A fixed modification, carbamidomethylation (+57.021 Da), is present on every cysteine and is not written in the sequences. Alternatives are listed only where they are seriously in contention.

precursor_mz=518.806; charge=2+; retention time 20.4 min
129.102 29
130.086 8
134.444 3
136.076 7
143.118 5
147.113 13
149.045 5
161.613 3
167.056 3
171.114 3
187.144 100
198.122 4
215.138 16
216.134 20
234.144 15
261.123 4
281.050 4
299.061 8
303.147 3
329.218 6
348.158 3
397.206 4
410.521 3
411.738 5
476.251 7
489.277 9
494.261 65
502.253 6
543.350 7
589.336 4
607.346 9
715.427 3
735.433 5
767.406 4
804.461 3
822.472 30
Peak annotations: [(147.113, "y1+ +K"), (234.144, "y2+ +S"), (397.206, "y3+ +Y"), (494.261, "y4+ +P"), (607.346, "y5+ +I"), (735.433, "y6+ +K"), (822.472, "y7+ +S"), (411.738, "y7++"), (215.138, "b2+ +TL"), (543.350, "b5+ +SKI"), (129.102, "y1-H2O+"), (130.086, "y1-NH3+"), (216.134, "y2-H2O+"), (476.251, "y4-H2O+"), (589.336, "y5-H2O+"), (804.461, "y7-H2O+"), (187.144, "a2+"), (261.123, "PY internal"), (329.218, "LSK internal"), (348.158, "PYS internal"), (136.076, "imm. Y")]
What it could be: {"TLSKIPYSK": 0.99}
Mods: none
Chemical formula: C48H81N11O14
Monoisotopic mass: 1035.5964 Da
Explained intensity: 85%
Bonds covered: 7 of 8
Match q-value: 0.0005
Neutral mass: 1035.597 Da
Order not fixed by the main ion series: T1-L2

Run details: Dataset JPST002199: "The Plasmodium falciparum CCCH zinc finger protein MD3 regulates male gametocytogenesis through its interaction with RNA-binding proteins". The sample: organism: Plasmodium falciparum. Protein digestion was performed with trypsin. Which fragmentation method? HCD.